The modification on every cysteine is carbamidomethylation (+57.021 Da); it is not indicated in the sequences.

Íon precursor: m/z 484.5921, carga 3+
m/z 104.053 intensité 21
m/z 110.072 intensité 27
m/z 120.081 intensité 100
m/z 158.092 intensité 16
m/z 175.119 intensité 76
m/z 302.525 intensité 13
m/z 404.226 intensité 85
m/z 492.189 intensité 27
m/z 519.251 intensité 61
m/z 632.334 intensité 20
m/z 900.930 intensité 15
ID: QQHDVVIIDTAGR (high)
Elemental formula: C61H102N20O21 | Calculated mass: 1450.7528 Da | Cleavages seen: 4 of 12 | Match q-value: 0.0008 | Measured neutral mass: 1450.754 Da | Order taken from the database: Q1-I7, T10-G12
Matched peaks:
110.072	imm H
158.092	y1-NH3
175.119	y1
404.226	y4
492.189	b4-NH3
519.251	y5
632.334	y6

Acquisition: Organism of origin: Microbacterium sp. LEw-1055. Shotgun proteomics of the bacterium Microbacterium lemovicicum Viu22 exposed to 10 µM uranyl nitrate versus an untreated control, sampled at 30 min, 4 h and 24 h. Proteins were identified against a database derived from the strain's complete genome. Sample details: strain: Viu22. The proteins were cleaved with trypsin. The data come from Q Exactive HF.